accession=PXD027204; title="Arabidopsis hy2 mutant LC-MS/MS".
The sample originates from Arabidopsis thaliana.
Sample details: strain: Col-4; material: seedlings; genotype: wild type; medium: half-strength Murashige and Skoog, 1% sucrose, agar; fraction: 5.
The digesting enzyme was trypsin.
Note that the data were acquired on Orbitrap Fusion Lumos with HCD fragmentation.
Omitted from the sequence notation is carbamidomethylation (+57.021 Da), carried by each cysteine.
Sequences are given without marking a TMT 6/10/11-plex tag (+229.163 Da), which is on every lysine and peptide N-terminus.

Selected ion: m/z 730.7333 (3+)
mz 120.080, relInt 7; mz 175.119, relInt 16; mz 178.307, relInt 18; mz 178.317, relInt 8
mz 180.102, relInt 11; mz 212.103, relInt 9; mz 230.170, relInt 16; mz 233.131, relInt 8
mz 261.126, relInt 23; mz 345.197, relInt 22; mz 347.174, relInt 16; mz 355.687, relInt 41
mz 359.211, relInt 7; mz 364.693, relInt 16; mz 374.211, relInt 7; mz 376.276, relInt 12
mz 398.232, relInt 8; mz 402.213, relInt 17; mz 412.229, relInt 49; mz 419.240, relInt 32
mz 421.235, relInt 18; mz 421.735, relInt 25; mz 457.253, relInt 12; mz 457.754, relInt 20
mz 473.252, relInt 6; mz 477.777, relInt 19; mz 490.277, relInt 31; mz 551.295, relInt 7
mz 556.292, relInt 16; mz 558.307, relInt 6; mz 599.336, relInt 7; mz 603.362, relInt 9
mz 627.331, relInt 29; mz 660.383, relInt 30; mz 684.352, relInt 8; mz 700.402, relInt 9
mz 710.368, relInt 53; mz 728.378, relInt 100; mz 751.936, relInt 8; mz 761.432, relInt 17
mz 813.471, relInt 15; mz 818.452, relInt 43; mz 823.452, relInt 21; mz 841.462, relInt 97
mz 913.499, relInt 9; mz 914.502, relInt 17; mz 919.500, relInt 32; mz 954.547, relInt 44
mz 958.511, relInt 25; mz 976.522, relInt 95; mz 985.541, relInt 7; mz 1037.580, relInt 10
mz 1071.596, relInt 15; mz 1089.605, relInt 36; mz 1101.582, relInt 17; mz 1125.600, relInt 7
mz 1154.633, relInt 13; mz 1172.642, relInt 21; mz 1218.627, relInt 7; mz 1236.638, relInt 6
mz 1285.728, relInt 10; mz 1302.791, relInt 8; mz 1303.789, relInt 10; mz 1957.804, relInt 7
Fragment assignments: 120.080 immonium F | 175.119 y1 | 212.103 int PN | 230.170 whole tag | 233.131 int IM[Oxidation]-CO | 261.126 int IM[Oxidation] | 345.197 b1 | 374.211 int IIM[Oxidation] | 402.213 y3-NH3 | 419.240 y3 | 473.252 y4-NH3 | 490.277 y4 | 556.292 b3 | 599.336 a4 | 603.362 y5 | 627.331 b4 | 660.383 y6 | 710.368 b5-H2O | 728.378 b5 | 761.432 y7 | 813.471 a6 | 818.452 y8 | 823.452 b6-H2O | 841.462 b6 | 914.502 y18-H2O^2 | 919.500 y9 | 954.547 b7 | 958.511 y10-H2O | 976.522 y10 | 1037.580 b8-CH4SO | 1071.596 y11-H2O | 1089.605 y11 | 1101.582 b8 | 1172.642 y12-CH4SO | 1218.627 y12-H2O | 1236.638 y12 | 1285.728 y13-CH4SO
Candidate: DPNATIIM[Oxidation]LGTGTGIAPFR (secure, 99%)
Modified residues: oxidation on M8
Share of listed intensity explained: 72%
Cleavages seen: 16 of 18
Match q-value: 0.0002
Residues whose order the peaks leave open: P2-N3, P17-F18